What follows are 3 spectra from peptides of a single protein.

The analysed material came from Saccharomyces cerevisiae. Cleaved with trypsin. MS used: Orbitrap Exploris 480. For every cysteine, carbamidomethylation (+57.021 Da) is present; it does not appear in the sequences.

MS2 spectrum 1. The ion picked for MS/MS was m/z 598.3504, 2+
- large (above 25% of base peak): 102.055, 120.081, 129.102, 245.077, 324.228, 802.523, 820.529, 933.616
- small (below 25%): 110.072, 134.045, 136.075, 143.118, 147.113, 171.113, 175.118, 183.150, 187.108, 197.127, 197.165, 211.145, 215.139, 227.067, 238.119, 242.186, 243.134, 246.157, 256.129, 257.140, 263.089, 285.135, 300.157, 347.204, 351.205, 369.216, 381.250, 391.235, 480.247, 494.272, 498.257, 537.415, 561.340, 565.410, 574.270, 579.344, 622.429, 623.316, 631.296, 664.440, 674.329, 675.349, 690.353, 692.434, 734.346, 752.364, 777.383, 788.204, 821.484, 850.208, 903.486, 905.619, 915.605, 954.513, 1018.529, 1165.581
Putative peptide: KIPLLGPTLED [0.99]
Peak labels: 245.077 (y2-H2O) | 102.055 (E immonium) | 820.529 (b8) | 324.228 (internal-IPL) | 933.616 (b9) | 802.523 (b8-H2O) | 134.045 (y1) | 537.415 (a5) | 954.513 (y9) | 242.186 (b2) | 631.296 (y6) | 622.429 (b6) | 256.129 (internal-GPT) | 381.250 (internal-PLLG) | 565.410 (b5) | 905.619 (a9) | 369.216 (internal-LGPT) | 574.270 (y5) | 263.089 (y2) | 915.605 (b9-H2O) | 238.119 (internal-GPT-H2O)

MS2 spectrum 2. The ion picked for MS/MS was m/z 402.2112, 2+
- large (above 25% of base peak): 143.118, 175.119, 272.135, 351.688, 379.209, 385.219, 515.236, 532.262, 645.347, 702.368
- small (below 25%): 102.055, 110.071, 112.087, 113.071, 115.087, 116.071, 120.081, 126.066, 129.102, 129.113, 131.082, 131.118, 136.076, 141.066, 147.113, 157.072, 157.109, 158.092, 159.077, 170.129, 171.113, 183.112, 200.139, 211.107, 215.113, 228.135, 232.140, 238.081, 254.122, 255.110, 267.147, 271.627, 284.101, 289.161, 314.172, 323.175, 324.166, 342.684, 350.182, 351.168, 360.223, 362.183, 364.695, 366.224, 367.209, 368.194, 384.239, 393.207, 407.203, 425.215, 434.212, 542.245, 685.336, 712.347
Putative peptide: TGLH(ox)FGR [0.90]
Peak labels: 175.119 (y1) | 702.368 (y6) | 532.262 (y4) | 645.347 (y5) | 515.236 (y4-NH3) | 351.688 (y6²⁺) | 379.209 (y3) | 143.118 (internal-GL-CO) | 159.077 (b2) | 158.092 (y1-NH3) | 131.082 (a2) | 171.113 (internal-GL) | 232.140 (y2) | 324.166 (internal-GLH(ox)) | 112.087 (R-NH3 immonium) | 141.066 (b2-H2O) | 362.183 (y3-NH3) | 120.081 (F immonium) | 393.207 (p-H2O²⁺) | 425.215 (b4) | 110.071 (H immonium) | 407.203 (b4-H2O) | 685.336 (y6-NH3) | 323.175 (y5²⁺) | 215.113 (y2-NH3) | 129.113 (R immonium) | 267.147 (internal-LH(ox)) | 157.109 (y1-H2O)

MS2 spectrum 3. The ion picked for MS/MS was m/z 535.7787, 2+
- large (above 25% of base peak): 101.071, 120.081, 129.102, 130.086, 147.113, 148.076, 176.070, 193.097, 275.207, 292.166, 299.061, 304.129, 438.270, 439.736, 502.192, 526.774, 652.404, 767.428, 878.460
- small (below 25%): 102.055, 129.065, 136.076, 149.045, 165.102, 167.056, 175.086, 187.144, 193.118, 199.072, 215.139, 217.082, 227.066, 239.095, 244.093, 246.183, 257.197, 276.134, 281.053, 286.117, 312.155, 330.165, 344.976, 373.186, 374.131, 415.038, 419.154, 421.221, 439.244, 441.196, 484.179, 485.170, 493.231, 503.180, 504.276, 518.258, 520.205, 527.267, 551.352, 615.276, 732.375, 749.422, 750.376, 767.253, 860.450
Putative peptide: (fo)-FQDTLYKK [0.90]
Peak labels: 767.428 (y6) | 129.102 (y1-H2O) | 148.076 (a1) | 120.081 (F immonium) | 652.404 (y5) | 275.207 (y2) | 438.270 (y3) | 147.113 (y1) | 878.460 (y7-NH3) | 304.129 (b2) | 292.166 (internal-YK) | 176.070 (b1) | 439.736 (y7-NH3²⁺) | 502.192 (b4-H2O) | 101.071 (Q immonium) | 526.774 (p-H2O²⁺) | 130.086 (y1-NH3) | 527.267 (p-NH3²⁺) | 136.076 (Y immonium) | 551.352 (y4) | 276.134 (a2) | 330.165 (internal-DTL) | 615.276 (b5-H2O) | 286.117 (b2-H2O) | 312.155 (internal-DTL-H2O) | 419.154 (b3) | 749.422 (y6-H2O) | 439.244 (y7-H2O²⁺) | 520.205 (b4) | 503.180 (b4-NH3) | 257.197 (y2-H2O) | 244.093 (internal-QD) | 215.139 (internal-TL) | 199.072 (internal-DT-H2O) | 187.144 (internal-TL-CO) | 493.231 (internal-DTLY) | 217.082 (internal-DT)

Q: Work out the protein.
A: Cytochrome b-c1 complex subunit 10, mitochondrial (QCR10, P37299).

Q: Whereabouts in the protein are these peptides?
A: TGLHFGR (11-17), FQDTLYKK (51-58), KIPLLGPTLED (58-68).

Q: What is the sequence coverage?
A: Covered: 25 of 77 residues = 32%.